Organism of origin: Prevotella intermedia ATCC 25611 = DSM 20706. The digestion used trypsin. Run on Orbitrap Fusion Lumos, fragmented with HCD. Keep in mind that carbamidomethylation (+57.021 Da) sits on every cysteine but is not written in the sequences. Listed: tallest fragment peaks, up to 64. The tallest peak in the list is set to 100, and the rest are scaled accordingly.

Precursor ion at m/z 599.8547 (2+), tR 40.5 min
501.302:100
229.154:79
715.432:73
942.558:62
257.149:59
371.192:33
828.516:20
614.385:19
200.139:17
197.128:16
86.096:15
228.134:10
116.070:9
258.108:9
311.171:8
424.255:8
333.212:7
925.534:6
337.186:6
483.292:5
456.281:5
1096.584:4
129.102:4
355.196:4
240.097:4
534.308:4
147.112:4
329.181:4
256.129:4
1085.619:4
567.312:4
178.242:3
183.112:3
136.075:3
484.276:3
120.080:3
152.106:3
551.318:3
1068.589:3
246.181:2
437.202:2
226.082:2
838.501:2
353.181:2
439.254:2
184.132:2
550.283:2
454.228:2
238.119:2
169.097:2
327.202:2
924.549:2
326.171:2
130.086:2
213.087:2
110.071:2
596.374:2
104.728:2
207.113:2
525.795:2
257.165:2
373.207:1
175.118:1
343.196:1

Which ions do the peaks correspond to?
147.112: y(1) +K
246.181: y(2) +V
333.212: y(3) +S
501.302: y(5) +PA
614.385: y(6) +I
715.432: y(7) +T
828.516: y(8) +I
942.558: y(9) +N
1085.619: y(10) +E(+14.02)
257.149: b(2) +LE(+14.02)
371.192: b(3) +N
484.276: b(4) +I
129.102: y(1)-H2O
130.086: y(1)-NH3
483.292: y(5)-H2O
596.374: y(6)-H2O
924.549: y(9)-H2O
925.534: y(9)-NH3
1068.589: y(10)-NH3
534.308: y(10)-H2O++
353.181: b(3)-H2O
567.312: b(5)-H2O
229.154: a(2)
343.196: a(3)
456.281: a(4)
169.097: int PA
200.139: int NI-CO
228.134: int NI
238.119: int PAS-H2O
240.097: int E(+14.02)N-H2O
256.129: int PAS
258.108: int E(+14.02)N
311.171: int NIT-H2O
329.181: int NIT
355.196: int PASV
86.096: imm. L/I

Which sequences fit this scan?
LE(+14.02)NITIPASVK
Certainty: 90%
Other possibilities: none in contention

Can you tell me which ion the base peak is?
The peak at m/z 501.302 is assigned to y(5), which represents the last 5 residues (PASVK), charge 1+.

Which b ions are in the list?
b2, b3 and b4.

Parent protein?
Cell surface protein (CUC04_01265, A0A2G9IEI3), residues 441 to 451.